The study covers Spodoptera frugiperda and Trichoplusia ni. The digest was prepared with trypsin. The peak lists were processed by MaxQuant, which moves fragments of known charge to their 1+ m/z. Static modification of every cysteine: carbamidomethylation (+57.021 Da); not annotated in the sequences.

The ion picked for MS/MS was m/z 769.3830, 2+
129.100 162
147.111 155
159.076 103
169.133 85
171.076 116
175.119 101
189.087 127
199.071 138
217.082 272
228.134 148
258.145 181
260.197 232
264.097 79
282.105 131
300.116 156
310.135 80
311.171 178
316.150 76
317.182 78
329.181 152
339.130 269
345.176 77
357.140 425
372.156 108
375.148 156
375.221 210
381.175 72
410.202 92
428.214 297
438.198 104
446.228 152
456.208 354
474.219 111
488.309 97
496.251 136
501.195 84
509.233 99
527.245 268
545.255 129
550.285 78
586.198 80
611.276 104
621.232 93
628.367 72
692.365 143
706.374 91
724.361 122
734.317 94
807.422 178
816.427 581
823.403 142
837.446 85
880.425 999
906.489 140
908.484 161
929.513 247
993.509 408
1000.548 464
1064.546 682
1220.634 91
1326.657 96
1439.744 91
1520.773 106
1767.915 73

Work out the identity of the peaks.
147.111,y1 +K
260.197,y2 +L
375.221,y3 +D
488.309,y4 +I
692.365,y6 +GM[+15.9949]
823.403,y7 +M
880.425,y8 +G
993.509,y9 +I
1064.546,y10 +A
1220.634,y12 +GV
217.082,b2 +ES
375.148,b4 +TG
474.219,b5 +V
545.255,b6 +A
129.100,y1-H2O
628.367,y6-CH4SO
816.427,y8-CH4SO
929.513,y9-CH4SO
1000.548,y10-CH4SO
199.071,b2-H2O
300.116,b3-H2O
357.140,b4-H2O
456.208,b5-H2O
527.245,b6-H2O
189.087,a2
159.076,int(TG)
228.134,int(GVA)
258.145,int(TGV)
329.181,int(TGVA)
345.176,int(STGV)

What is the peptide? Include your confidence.
- ESTGVAIGMGM[+15.9949]IDLK (secure)